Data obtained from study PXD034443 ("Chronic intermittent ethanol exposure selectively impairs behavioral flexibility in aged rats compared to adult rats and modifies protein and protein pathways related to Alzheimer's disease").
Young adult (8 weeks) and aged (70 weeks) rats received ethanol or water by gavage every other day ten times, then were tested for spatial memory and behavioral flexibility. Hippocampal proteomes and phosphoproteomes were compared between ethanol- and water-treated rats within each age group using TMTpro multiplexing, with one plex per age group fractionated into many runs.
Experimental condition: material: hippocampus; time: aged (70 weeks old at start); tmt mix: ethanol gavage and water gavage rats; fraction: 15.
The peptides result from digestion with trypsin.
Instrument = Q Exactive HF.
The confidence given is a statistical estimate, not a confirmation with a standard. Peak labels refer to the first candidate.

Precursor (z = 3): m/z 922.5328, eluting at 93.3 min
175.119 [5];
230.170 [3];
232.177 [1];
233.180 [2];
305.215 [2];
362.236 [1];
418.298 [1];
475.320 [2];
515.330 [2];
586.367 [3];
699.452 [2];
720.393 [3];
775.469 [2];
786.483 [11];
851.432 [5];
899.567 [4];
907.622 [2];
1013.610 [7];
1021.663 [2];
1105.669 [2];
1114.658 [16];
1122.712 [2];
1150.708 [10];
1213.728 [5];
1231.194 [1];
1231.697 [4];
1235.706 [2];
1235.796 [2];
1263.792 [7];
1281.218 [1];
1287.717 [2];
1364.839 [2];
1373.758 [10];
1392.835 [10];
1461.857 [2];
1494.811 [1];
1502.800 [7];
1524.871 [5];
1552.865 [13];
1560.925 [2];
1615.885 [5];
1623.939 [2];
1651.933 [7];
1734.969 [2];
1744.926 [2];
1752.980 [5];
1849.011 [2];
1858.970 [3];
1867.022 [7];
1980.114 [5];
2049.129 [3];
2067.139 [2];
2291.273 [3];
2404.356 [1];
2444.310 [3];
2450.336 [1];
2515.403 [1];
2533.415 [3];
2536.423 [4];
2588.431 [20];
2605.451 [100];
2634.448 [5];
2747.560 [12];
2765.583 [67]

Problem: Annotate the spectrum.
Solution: y1 175.119; whole tag 305.215; b1 362.236; b2 475.320; y4 515.330; y5 586.367; y6 699.452; y7 786.483; y8 899.567; b3 907.622; y9 1013.610; b4 1021.663; y10 1114.658; a5 1122.712; b5 1150.708; y11 1213.728; b17-NH3++ 1231.194; a6 1235.796; b6 1263.792; b18-NH3++ 1287.717; a7 1364.839; y12 1373.758; b7 1392.835; y13 1502.800; a8 1524.871; b8 1552.865; y14 1615.885; a9 1623.939; b9 1651.933; b10-H2O 1734.969; y15 1744.926; b10 1752.980; b11-H2O 1849.011; y16 1858.970; b11 1867.022; b12 1980.114; b13-H2O 2049.129; b13 2067.139; y17 2291.273; y18 2404.356; p 2765.583

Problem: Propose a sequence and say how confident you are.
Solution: (tmtpro)-GIK(tmtpro)NELEC(cam)VTNISLANIIR
Estimated confidence: 99%

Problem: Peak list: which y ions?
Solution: y1, y4, y5, y6, y7, y8, y9, y10, y11, y12, y13, y14, y15, y16, y17 and y18.

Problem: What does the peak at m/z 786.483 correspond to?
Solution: m/z 786.483: y7, the last 7 residues (SLANIIR), charge 1+.

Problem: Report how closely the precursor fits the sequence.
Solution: A theoretical m/z of 922.5328 puts the error at 0.0 ppm.